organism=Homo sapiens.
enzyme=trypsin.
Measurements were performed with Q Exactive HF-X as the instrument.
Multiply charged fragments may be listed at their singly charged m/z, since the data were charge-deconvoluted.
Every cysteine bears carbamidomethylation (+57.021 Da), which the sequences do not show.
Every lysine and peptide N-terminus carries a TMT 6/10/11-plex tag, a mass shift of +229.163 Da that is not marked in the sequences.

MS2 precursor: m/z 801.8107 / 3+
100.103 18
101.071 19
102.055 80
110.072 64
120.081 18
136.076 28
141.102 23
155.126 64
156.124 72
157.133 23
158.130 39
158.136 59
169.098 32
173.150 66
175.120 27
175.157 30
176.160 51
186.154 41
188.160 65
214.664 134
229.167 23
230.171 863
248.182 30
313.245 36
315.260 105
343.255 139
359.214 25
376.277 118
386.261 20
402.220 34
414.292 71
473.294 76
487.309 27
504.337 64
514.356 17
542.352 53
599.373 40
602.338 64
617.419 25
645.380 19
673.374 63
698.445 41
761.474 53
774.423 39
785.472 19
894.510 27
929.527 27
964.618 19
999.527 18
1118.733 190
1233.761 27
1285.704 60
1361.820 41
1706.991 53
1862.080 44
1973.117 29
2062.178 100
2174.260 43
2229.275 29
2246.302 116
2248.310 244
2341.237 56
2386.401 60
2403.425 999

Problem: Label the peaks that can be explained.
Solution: y1 = 376.277 | y2 = 504.337 | y3 = 617.419 | y5 = 761.474 | y6 = 1118.733 | y7 = 1233.761 | y8 = 1361.820 | y14 = 1862.080 | b1 = 343.255 | b2 = 414.292 | b3 = 542.352 | b4 = 599.373 | b5 = 698.445 | b6 = 785.472 | b8 = 929.527 | b11 = 1285.704 | y2-NH3 = 487.309 | y15-NH3 = 1973.117 | a1 = 315.260 | a3 = 514.356 | precursor = 2403.425 | imm. Q = 101.071 | cleaved tag = 230.171

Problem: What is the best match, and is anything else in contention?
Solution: IAQGVSGSIQDKGSIQK 0.99

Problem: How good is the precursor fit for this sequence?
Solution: The deviation from the calculated m/z of 801.8107 is 0.0 ppm.